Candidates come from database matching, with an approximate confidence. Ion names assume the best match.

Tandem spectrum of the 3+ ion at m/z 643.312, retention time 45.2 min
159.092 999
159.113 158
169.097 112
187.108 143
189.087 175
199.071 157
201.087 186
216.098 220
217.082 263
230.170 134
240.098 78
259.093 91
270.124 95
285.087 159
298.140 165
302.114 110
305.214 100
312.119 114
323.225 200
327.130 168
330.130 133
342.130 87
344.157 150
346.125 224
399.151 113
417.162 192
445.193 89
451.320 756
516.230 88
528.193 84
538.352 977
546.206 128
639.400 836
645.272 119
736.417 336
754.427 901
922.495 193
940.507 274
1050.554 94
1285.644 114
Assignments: 451.320 [y1] | 538.352 [y2] | 639.400 [y3] | 754.427 [y4] | 940.507 [y5] | 187.108 [b2] | 445.193 [b4] | 516.230 [b5] | 645.272 [b6] | 736.417 [y4-H2O] | 922.495 [y5-H2O] | 1050.554 [y6-H2O] | 169.097 [b2-H2O] | 298.140 [b3-H2O] | 159.113 [a2] | 189.087 [internal TS] | 199.071 [internal SE-H2O] | 201.087 [internal EA] | 216.098 [internal SQ] | 217.082 [internal SE] | 259.093 [internal EE] | 302.114 [internal WD] | 312.119 [internal EEA-H2O] | 330.130 [internal EEA] | 344.157 [internal SQQ] | 346.125 [internal SEE] | 417.162 [internal SEEA] | 159.092 [imm. W] | 305.214 [tag ion]
Rank 1: VSEEAESQQWDTSK[TMTpro] (prob. 99%)
Formula: C75[13C]7H127N19[15N]2O32
Bond coverage: 9 of 13
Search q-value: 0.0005
Neutral mass: 1926.914 Da

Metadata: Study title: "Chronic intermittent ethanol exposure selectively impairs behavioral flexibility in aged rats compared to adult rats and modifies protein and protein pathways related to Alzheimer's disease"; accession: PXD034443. Biological source: Rattus norvegicus. Recorded for this sample: material: hippocampus; time: young adult (8 weeks old at start); tmt mix: ethanol gavage and water gavage rats; fraction: 2. Proteins were cut into peptides with trypsin. Run on Q Exactive HF.